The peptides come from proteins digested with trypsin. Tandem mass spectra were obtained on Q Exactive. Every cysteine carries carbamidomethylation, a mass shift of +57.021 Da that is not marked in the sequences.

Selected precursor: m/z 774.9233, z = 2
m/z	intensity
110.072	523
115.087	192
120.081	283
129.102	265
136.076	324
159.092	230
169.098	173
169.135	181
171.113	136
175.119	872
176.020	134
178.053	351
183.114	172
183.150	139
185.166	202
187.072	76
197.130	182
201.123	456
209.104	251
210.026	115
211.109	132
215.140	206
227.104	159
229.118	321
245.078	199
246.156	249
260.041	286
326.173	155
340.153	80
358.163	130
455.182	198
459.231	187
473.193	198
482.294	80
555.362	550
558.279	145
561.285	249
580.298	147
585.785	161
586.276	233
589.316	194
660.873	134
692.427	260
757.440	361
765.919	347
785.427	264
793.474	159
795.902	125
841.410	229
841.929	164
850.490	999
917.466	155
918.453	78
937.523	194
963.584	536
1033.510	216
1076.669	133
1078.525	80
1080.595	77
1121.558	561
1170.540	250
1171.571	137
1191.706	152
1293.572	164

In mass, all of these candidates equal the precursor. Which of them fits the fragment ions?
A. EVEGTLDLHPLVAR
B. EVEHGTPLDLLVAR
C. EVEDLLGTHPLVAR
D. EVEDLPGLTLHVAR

C, EVEDLLGTHPLVAR. Matched ions (b and y): 8 for A, 6 for B, 15 for C and 11 for D.

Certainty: almost certain
Labelled peaks: 850.490: y8; 175.119: y1; 555.362: y5; 963.584: y9; 110.072: immonium H; 201.123: a2; 765.919: parent-H2O²⁺; 229.118: b2; 692.427: y6; 246.156: y2; 586.276: b5; 245.078: int. ED; 455.182: b4-H2O; 473.193: b4; 793.474: y7; 1191.706: y11; 558.279: a5; 171.113: int. LG; 660.873: y12²⁺; 1076.669: y10; 211.109: b2-H2O; 358.163: b3; 482.294: y9²⁺; 340.153: b3-H2O